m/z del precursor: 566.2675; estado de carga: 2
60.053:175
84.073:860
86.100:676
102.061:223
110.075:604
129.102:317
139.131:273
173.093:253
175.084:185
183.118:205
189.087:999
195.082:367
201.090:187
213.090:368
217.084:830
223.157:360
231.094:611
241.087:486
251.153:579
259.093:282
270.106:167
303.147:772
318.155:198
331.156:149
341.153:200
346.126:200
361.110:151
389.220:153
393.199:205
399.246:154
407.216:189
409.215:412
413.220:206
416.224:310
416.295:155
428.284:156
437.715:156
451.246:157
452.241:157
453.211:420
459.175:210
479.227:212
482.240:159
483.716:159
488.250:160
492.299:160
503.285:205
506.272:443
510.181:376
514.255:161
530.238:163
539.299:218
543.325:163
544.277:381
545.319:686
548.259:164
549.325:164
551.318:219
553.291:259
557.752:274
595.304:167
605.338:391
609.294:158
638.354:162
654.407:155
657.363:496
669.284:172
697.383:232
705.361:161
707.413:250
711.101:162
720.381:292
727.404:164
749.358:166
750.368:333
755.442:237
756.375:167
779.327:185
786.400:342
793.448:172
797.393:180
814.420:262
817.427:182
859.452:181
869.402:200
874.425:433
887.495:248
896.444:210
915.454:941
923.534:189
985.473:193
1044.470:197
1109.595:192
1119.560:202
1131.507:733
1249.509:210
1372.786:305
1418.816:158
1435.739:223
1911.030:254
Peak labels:
ion	m/z
y2 +HF	303.147
y3 +L	416.224
y4 +Q	544.277
y5 +L	657.363
y6 +E	786.400
y7 +E	915.454
b2 +SE	217.084
b3 +E	346.126
a2	189.087
p-NH3²⁺	557.752
Best candidate: SEEELQLHF
Match confidence: confident, 98%
Could also be: none close
Modifications: none
Theoretical neutral mass: 1130.5244 Da
Intensity explained: 19%
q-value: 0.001
Observed mass: 1130.520 Da
Order taken from the database: S1-E2, H8-F9

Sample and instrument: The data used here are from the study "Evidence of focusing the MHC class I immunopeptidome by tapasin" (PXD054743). Source species: Homo sapiens. The sample: strain: LCL 721.220; material: B-lymphoblast cell line; genotype: HLA-B*44:02 with tapasin; extract: MHC class I immunoaffinity purified peptides, acid eluted; fraction: 3. Peptides analyzed as is, no protease digest. For these measurements the instrument was TripleTOF 5600.